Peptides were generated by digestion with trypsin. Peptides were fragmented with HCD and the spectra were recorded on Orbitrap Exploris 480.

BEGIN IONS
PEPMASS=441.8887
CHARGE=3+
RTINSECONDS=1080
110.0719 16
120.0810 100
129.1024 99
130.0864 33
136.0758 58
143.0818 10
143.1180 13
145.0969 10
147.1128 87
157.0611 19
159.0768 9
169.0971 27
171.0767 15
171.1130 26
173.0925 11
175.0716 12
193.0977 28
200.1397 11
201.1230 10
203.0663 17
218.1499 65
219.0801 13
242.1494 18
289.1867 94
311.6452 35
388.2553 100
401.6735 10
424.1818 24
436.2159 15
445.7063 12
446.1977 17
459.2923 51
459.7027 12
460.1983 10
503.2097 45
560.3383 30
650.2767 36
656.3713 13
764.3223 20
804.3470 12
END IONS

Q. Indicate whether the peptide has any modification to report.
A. No.

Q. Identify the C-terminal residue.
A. It is lysine (K).

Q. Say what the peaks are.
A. y1 147.1128, y2 218.1499, y3 289.1867, y3^2 145.0969, y4 388.2553, y5 459.2923, y6 560.3383, b2 203.0663, b5 503.2097, b6 650.2767, b7 764.3223, y1-H2O 129.1024, y1-NH3 130.0864, y2-H2O 200.1397, y2-NH3 201.1230, y7-H2O 656.3713, b8-H2O^2 424.1818, b9-H2O^2 459.7027, a2 175.0716, parent-NH3^3 436.2159, int. AA 143.0818, int. AV-CO 143.1180, int. AV 171.1130, int. TA 173.0925, int. AVA 242.1494, Imm-F 120.0810

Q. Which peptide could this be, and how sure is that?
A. SDKGDFNTAVAAK (0.99)

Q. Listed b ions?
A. b2, b5, b6 and b7.

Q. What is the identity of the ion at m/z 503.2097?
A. m/z 503.2097 = b5; the first 5 residues (SDKGD), charge 1+.

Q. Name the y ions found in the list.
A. y1, y2, y3, y4, y5 and y6.

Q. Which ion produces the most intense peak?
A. That peak, m/z 388.2553, is y4: the last 4 residues (VAAK), charge 1+.